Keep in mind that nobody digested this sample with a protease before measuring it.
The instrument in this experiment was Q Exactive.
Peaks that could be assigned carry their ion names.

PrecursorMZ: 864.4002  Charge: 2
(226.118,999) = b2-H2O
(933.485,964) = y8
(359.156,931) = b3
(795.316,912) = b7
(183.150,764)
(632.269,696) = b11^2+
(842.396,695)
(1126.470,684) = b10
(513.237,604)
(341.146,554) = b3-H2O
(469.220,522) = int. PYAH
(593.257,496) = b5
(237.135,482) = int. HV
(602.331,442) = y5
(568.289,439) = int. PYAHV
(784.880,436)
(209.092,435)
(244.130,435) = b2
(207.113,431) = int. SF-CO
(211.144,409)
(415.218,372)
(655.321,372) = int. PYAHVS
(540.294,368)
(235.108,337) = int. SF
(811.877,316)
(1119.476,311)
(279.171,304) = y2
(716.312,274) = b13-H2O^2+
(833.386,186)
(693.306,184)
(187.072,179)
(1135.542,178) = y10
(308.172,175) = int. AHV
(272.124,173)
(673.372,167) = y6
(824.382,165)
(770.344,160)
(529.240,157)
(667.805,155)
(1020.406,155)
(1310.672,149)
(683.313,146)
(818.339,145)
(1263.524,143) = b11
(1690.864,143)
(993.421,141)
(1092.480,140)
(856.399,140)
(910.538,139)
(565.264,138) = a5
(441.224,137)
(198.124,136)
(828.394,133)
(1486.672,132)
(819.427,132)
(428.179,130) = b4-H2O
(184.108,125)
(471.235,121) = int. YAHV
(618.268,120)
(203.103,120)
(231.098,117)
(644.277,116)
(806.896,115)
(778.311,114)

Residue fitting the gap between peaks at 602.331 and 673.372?
The gap comes to 71.041. The residue that fits is alanine (A), residue mass 71.037.

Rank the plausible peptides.
DKDSFSDPYAHVSFL
Reliability: 99%
Other contenders: -

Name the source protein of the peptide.
Myoferlin (Myof, Q69ZN7, Mus musculus), residues 1142 to 1156.

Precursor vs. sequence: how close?
+1.1 ppm, based on a calculated m/z of 864.3992.

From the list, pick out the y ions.
y2, y5, y6, y8 and y10.

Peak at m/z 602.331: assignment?
The peak at m/z 602.331 comes from y5, that is, the last 5 residues (HVSFL), charge 1+.